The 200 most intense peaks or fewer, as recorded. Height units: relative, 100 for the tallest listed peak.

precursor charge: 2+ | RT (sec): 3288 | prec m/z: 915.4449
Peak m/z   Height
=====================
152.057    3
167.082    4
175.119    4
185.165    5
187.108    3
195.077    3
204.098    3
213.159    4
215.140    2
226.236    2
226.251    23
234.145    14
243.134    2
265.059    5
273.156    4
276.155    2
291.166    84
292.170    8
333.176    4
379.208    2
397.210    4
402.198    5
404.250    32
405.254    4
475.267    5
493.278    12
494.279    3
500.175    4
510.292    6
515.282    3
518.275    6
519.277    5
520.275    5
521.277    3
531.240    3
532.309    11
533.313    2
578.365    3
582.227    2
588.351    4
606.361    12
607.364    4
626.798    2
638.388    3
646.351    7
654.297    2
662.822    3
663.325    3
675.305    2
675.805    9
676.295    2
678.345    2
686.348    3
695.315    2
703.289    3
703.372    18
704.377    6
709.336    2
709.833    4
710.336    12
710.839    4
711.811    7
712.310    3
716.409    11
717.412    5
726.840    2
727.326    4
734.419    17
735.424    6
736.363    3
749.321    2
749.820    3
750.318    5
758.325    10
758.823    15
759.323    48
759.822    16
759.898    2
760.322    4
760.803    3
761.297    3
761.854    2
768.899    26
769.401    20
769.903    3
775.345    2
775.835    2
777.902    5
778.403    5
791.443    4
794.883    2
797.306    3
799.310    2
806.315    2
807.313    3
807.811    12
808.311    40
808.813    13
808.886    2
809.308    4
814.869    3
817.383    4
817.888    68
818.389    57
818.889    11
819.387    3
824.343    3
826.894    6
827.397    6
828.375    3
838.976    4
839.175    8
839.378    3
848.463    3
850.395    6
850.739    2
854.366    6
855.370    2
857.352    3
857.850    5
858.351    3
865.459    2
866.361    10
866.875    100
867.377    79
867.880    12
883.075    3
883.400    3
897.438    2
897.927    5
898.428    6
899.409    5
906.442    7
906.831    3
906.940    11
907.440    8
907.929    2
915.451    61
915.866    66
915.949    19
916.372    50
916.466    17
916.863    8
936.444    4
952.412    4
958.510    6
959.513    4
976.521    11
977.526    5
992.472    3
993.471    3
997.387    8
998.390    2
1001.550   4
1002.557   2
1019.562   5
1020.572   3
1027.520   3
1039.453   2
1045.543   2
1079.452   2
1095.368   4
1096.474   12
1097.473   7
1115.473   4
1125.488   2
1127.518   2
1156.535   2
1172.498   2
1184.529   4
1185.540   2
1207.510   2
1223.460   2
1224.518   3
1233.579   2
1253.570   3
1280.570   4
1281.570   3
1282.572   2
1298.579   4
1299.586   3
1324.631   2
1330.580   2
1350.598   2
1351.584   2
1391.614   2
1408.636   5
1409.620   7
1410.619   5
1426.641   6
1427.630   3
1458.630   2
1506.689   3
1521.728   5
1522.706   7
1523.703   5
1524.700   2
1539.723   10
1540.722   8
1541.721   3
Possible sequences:
#1 EILHIQGGQC[Trioxidation]GNQIGSK [90%]
Modifications: trioxidation on C10; Matched intensity: 28%
Annotation:
215.14 → a2+
234.15 → y2+
243.13 → b2+
273.16 → y3-H2O+
291.17 → y3+
292.17 → y3+ 13C
379.21 → int. HIQ
404.25 → y4+
405.25 → y4+ 13C
475.27 → b4-H2O+
493.28 → b4+
494.28 → b4+ 13C
515.28 → y5-NH3+
532.31 → y5+
533.31 → y5+ 13C
578.37 → a5+
588.35 → b5-H2O+
606.36 → b5+
607.36 → b5+ 13C
646.35 → y6+
686.35 → y7-NH3+
703.37 → y7+
704.38 → y7+ 13C
716.41 → b6-H2O+
717.41 → b6-H2O+ 13C
734.42 → b6+
735.42 → b6+ 13C
761.85 → b14-NH3++
791.44 → b7+
848.46 → b8+
854.37 → y8+
855.37 → y8+ 13C
906.44 → parent-H2O++
906.94 → parent-H2O++ 13C
907.44 → parent-H2O++ 13C2
958.51 → b9-H2O+
959.51 → b9-H2O+ 13C
976.52 → b9+
977.53 → b9+ 13C
1039.45 → y10+
1079.45 → y11-NH3+
1096.47 → y11+
1097.47 → y11+ 13C
1127.52 → b10+
1156.54 → a11+
1184.53 → b11+
1185.54 → b11+ 13C
1207.51 → y12-NH3+
1224.52 → y12+
1280.57 → b12-H2O+
1281.57 → b12-H2O+ 13C
1282.57 → b12-H2O+ 13C2
1298.58 → b12+
1299.59 → b12+ 13C
1408.64 → b13-H2O+
1409.62 → b13-NH3+
1410.62 → b13-NH3+ 13C
1426.64 → b13+
1522.71 → b14-NH3+
1523.70 → b14-NH3+ 13C
1524.70 → b14-NH3+ 13C2
1539.72 → b14+
1540.72 → b14+ 13C
1541.72 → b14+ 13C2

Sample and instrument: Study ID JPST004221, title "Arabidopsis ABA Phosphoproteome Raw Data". The sample material stems from Arabidopsis thaliana. Recorded for this sample: strain: Col-0; genotype: wild type; material: root; treatment: abscisic acid (ABA); dose: 50 µM; time: 0 min; extract: phosphopeptide enrichment (HAMMOC). The protease used was trypsin. MS instrument: Q Exactive | fragmentation: HCD.